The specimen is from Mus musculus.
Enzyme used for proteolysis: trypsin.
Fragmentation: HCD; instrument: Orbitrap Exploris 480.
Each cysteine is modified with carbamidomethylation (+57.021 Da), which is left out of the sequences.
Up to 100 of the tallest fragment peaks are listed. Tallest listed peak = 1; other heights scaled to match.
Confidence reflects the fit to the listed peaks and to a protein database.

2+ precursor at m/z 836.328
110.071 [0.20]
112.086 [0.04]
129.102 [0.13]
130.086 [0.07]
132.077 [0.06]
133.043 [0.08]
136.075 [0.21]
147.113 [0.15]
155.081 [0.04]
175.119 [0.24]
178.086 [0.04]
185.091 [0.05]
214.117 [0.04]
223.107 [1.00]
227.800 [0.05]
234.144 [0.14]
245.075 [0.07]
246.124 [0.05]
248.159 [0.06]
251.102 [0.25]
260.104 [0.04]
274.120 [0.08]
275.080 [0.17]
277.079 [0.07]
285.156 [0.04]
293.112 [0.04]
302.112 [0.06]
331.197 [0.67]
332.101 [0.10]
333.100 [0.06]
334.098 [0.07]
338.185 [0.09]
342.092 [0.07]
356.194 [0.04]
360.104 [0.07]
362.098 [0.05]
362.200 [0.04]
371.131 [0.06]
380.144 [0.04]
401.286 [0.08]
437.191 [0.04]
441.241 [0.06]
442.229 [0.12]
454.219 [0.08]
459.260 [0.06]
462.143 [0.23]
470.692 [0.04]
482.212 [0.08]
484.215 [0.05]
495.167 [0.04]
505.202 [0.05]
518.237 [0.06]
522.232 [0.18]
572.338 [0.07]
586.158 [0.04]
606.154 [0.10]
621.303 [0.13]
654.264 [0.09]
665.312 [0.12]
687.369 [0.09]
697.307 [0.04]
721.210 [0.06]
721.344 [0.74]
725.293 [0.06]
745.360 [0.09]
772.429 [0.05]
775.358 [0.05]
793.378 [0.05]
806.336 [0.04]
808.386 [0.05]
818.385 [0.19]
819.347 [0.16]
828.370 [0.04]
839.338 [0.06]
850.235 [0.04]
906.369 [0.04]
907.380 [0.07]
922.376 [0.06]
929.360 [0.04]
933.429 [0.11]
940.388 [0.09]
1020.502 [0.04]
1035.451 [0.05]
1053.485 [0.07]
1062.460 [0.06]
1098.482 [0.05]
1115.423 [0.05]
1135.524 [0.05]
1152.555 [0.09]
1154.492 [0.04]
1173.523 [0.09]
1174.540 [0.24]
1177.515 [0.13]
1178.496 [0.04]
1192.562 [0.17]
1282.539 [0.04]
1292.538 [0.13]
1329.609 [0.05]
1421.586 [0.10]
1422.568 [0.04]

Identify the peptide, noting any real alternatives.
SYEDDEDMDLQPSK
Estimated confidence: probable
Runners-up: n/a

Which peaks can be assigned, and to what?
| m/z | ion |
|---|---|
| 129.102 | y(1)-H2O |
| 130.086 | y(1)-NH3 |
| 136.075 | Imm-Y |
| 147.113 | y(1) |
| 223.107 | a(2) |
| 234.144 | y(2) |
| 251.102 | b(2) |
| 331.197 | y(3) |
| 342.092 | EDD-H2O internal |
| 360.104 | EDD internal |
| 362.098 | DMD internal |
| 380.144 | b(3) |
| 441.241 | y(4)-H2O |
| 442.229 | y(4)-NH3 |
| 459.260 | y(4) |
| 495.167 | b(4) |
| 572.338 | y(5) |
| 687.369 | y(6) |
| 933.429 | y(8) |
| 1062.460 | y(9) |
| 1177.515 | y(10) |
| 1292.538 | y(11) |
| 1421.586 | y(12) |

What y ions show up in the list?
y1, y2, y3, y4, y5, y6, y8, y9, y10, y11 and y12.

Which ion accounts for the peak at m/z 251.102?
For m/z 251.102, the assignment is b(2): the first 2 residues (SY), charge 1+.

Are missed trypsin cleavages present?
No.

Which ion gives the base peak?
mz=223.107; ion=a(2); description=the first 2 residues (SY), charge 1+, minus CO